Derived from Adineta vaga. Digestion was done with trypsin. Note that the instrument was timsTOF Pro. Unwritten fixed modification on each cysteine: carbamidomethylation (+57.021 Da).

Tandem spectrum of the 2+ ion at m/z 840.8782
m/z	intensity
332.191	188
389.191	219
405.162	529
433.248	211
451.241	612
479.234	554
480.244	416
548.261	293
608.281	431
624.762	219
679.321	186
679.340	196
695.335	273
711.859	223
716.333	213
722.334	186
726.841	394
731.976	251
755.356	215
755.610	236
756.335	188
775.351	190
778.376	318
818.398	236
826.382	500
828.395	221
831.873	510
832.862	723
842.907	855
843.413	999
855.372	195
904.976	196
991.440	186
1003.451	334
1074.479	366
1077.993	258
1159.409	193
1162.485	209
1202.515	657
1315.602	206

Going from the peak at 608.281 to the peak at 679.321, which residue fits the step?
The residue matching the gap of 71.040 is alanine (A), residue mass 71.037.

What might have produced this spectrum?
1) GNGHLEAFCFDTAGGK: very strong

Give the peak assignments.
332.19 (y4+), 433.25 (y5+), 548.26 (y6+), 695.34 (y7+), 855.37 (y8+), 1202.52 (y11+), 1315.60 (y12+), 726.84 (y13++), 755.36 (y14++), 479.23 (b5+), 608.28 (b6+), 679.32 (b7+), 826.38 (b8+), 624.76 (b11++), 451.24 (a5+), 831.87 (p-H2O++)

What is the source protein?
S1-like domain-containing protein (EDS130_LOCUS16479, A0A814J7Y2, Adineta ricciae), residues 43 to 58; it is shared, with other genes numbering 5.

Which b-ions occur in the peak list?
b5, b6, b7, b8 and b11.

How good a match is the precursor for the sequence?
The error is +3.4 ppm, given a calculated m/z of 840.8754.

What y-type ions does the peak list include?
y4, y5, y6, y7, y8, y11, y12, y13 and y14.